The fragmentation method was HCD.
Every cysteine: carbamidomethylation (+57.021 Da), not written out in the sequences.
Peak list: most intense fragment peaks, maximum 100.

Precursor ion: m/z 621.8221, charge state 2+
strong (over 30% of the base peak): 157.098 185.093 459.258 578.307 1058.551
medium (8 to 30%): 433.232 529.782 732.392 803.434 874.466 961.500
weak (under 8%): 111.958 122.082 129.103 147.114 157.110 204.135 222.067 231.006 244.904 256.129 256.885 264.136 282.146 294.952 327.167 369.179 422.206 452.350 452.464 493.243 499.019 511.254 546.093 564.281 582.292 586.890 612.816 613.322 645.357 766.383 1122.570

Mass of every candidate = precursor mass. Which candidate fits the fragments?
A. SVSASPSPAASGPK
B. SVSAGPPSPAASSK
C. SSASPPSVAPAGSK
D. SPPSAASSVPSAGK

Answer D: SPPSAASSVPSAGK. For the b and y ions, the match counts are 3 for A, 2 for B, 3 for C and 15 for D.

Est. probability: 99%
Fragment matches: 129.103 (y1-H2O), 147.114 (y1), 157.098 (a2), 185.093 (b2), 204.135 (y2), 256.129 (int(PSA)), 264.136 (b3-H2O), 282.146 (b3), 327.167 (int(PSAA)), 369.179 (b4), 422.206 (b5-H2O), 459.258 (y5), 493.243 (b6-H2O), 511.254 (b6), 529.782 (y12^2+), 578.307 (y13^2+), 612.816 (parent-H2O^2+), 613.322 (parent-H2O^2+ M+1), 645.357 (y7), 732.392 (y8), 766.383 (b9-H2O), 803.434 (y9), 874.466 (y10), 961.500 (y11), 1058.551 (y12)